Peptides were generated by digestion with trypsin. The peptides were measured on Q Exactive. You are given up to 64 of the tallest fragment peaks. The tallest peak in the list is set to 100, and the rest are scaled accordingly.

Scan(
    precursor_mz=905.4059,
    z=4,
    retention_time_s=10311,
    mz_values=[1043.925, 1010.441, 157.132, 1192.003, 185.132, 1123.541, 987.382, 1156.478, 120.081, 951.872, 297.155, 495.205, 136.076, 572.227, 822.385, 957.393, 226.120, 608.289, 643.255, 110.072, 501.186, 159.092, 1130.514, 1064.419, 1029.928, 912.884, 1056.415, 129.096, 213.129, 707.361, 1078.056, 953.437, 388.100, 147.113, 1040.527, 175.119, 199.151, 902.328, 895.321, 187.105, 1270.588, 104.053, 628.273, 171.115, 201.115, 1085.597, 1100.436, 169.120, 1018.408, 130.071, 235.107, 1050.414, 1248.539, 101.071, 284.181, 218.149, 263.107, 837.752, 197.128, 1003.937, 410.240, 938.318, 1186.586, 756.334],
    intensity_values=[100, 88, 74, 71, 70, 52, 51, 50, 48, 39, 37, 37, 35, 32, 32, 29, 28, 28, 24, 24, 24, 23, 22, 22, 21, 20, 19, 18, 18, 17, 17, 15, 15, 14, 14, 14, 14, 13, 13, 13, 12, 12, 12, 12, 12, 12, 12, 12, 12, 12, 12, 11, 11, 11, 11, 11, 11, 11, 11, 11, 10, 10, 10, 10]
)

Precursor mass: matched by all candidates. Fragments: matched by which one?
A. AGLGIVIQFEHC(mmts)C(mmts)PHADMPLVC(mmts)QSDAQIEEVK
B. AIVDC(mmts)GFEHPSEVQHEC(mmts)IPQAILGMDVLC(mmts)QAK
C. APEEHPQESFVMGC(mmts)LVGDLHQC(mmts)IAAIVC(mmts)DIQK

B, that is, AIVDC(mmts)GFEHPSEVQHEC(mmts)IPQAILGMDVLC(mmts)QAK. Totals of matched b and y ions: 1 for A, 17 for B and 1 for C.

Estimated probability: 0.99
Annotated peaks:
ion	m/z
imm. Q	101.071
imm. M	104.053
imm. H	110.072
imm. F	120.081
y1+	147.113
a2+	157.132
b2+	185.132
y2+	218.149
PQ internal	226.120
PQA internal	297.155
IPQA internal	410.240
y4+	495.205
y5+	608.289
y6+	707.361
y7+	822.385
b16++	912.884
y8+	953.437
b17++	987.382
y9+	1010.441
b9+	1018.408
b18++	1043.925
y10+	1123.541
b20++	1156.478
b21++	1192.003
b22++	1248.539